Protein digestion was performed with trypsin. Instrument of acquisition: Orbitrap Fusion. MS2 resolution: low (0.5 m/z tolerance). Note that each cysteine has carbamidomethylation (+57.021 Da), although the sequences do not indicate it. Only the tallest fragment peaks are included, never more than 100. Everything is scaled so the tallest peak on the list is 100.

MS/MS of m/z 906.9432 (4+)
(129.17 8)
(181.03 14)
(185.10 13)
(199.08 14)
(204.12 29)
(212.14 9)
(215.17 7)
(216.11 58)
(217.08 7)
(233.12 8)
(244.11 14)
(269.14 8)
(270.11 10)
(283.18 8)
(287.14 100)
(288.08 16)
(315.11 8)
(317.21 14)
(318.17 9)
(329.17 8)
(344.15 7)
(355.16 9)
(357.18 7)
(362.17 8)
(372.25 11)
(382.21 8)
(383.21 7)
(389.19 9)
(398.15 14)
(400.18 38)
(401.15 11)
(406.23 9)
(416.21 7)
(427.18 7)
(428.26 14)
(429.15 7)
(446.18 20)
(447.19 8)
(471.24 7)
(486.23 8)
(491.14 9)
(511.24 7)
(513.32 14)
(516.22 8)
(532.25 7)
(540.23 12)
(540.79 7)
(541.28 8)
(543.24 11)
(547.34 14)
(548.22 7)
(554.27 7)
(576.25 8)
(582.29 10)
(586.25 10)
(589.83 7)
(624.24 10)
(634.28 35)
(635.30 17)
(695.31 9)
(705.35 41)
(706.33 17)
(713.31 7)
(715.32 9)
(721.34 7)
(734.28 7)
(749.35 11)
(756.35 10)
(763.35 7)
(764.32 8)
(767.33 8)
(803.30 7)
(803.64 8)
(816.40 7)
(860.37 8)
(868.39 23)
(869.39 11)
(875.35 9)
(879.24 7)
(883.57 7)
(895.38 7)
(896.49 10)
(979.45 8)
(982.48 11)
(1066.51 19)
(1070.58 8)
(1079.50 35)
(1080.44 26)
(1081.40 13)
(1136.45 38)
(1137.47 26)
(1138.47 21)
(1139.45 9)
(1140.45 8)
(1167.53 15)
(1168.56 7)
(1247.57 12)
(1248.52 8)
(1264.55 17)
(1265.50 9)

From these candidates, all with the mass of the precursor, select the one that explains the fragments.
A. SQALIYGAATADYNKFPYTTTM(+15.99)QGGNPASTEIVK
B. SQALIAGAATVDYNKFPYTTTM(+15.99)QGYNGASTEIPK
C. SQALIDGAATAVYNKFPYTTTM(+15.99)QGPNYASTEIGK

Best fit: C
Matches among the b and y ions: 11 for A, 13 for B and 17 for C.

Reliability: 99%
Peaks accounted for:
287.14  b3
216.11  b2
705.35  y7
1136.45  y11
400.18  b4
634.28  y6
1079.50  y10
204.12  y2
1137.47  y11 isotope
1080.44  y10 isotope
868.39  y8
446.18  y4
1264.55  y12
706.33  y7 isotope
635.30  y6 isotope
199.08  b2-NH3
428.26  y4-H2O
513.32  b5
317.21  y3
547.34  y5
1247.57  y12-NH3
540.23  y10²⁺
982.48  y9
401.15  b4 isotope
869.39  y8 isotope
270.11  b3-NH3
756.35  b8
1265.50  y12 isotope
382.21  b4-H2O
1070.58  a12
269.14  b3-H2O
129.17  y1-H2O
1248.52  y12-NH3 isotope
447.19  y4 isotope